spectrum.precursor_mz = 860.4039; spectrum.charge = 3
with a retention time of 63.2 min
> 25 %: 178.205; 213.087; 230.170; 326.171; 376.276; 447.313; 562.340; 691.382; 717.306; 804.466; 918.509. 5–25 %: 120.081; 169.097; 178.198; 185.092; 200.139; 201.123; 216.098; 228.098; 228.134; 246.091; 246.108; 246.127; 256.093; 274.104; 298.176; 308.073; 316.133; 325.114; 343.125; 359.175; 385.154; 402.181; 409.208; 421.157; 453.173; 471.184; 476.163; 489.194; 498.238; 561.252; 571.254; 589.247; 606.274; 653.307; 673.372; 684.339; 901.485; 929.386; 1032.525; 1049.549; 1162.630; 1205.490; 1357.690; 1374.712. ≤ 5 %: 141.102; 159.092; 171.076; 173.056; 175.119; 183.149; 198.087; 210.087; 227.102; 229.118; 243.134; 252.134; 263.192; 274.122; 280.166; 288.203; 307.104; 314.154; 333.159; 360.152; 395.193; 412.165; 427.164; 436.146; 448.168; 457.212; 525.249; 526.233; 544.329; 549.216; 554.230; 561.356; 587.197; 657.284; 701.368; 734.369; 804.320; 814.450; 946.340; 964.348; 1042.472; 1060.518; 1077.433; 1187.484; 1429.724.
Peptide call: DGTSQPAM(ox)C(cam)LQPDIMNLEDAK(tmt)
How sure: near certain
Molecular formula: C103[13C]4H176N27[15N]O39S3
Precursor error: -0.7 ppm
Share of listed intensity explained: 77%
Source protein: Pyrethroid hydrolase Ces2a (Ces2a, Q8QZR3)
Taxon: Mus musculus
Measured neutral mass: 2578.190 Da
Residues the ladder does not order: D1-G2, S4-Q5, P6-A7, P12-D13
Matched peaks:
141.102,int PA-CO
169.097,int PA
173.056,b2
185.092,int PD-CO
198.087,int SQ-H2O
200.139,int NL-CO
201.123,int DI-CO
213.087,int PD
216.098,int SQ
228.134,int NL
229.118,int DI
230.170,whole tag
243.134,int LE
246.091,int MN
246.108,a3
246.127,int C(cam)L-CO
256.093,b3-H2O
274.104,b3
274.122,int C(cam)L
308.073,int M(ox)C(cam)
316.133,int PAM(ox)
326.171,int PDI
343.125,b4-H2O
359.175,int IMN
376.276,y1
402.181,int C(cam)LQ
421.157,int M(ox)C(cam)L
447.313,y2
457.212,int PDIM
471.184,b5-H2O
476.163,int PAM(ox)C(cam)
489.194,b5
544.329,y3-H2O
549.216,int M(ox)C(cam)LQ
562.340,y3
571.254,int PDIMN
589.247,int PAM(ox)C(cam)L
657.284,b7
673.372,y4-H2O
684.339,int PDIMNL
691.382,y4
717.306,int PAM(ox)C(cam)LQ
804.320,b8
804.466,y5
901.485,y6-NH3
918.509,y6
946.340,b9-H2O
964.348,b9
1032.525,y7-NH3
1049.549,y7
1077.433,b10
1162.630,y8
1187.484,b11-H2O
1205.490,b11
1357.690,y10-NH3
1374.712,y10

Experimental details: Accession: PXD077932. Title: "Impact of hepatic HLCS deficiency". Sampled organism(s): Mus musculus. Sample details: run type: fraction series; material: liver; genotype: Hlcs floxed; time: 24 h fasted; tmt mix: eGFP-injected control and iCre-injected Hlcs liver knockout; fraction: 23. Protein cleavage by trypsin. Fragmentation by HCD; spectra measured on Orbitrap Fusion Lumos.